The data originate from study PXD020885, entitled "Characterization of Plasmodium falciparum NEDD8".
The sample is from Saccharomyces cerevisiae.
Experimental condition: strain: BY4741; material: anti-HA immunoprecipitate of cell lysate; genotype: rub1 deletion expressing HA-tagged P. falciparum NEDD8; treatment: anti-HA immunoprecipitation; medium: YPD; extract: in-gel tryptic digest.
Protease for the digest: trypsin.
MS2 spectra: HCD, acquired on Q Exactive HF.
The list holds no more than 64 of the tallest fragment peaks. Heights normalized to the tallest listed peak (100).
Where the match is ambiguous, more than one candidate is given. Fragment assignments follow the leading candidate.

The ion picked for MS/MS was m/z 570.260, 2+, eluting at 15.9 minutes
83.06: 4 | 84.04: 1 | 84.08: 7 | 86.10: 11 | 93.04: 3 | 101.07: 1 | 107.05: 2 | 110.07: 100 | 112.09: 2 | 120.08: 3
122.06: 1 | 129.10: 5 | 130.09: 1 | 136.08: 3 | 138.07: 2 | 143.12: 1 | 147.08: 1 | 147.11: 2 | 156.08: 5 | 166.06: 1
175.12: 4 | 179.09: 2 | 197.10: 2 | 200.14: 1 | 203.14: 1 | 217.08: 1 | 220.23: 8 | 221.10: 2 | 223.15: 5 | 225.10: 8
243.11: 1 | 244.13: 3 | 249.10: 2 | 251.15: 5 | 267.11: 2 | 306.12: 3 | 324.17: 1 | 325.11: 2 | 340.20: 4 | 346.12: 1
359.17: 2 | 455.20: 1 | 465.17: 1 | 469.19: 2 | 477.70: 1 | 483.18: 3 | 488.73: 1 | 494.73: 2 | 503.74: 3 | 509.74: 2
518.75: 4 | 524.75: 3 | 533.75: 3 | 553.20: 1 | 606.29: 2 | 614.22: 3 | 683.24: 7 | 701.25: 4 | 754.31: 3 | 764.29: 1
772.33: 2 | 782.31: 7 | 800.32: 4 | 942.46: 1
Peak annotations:
imm. E-H2O: 84.04
imm. L/I: 86.10
imm. H: 110.07
a2: 197.10
y2: 203.14
internal SE: 217.08
internal HI-CO: 223.15
b2: 225.10
internal HI: 251.15
internal SVH: 324.17
y3: 340.20
internal SEE: 346.12
b4-H2O: 465.17
b8^2+: 469.19
b4: 483.18
b5: 614.22
b6-H2O: 683.24
b6: 701.25
a7: 772.33
b7-H2O: 782.31
b7: 800.32
Best candidate: HSEEMSVHIA (very high, 99%)
Mods: none; Share of listed intensity explained: 63%; Backbone bonds with an ion: 6 of 9; Protein's organism: Saccharomyces cerevisiae; Specificity: one end was not made by the enzyme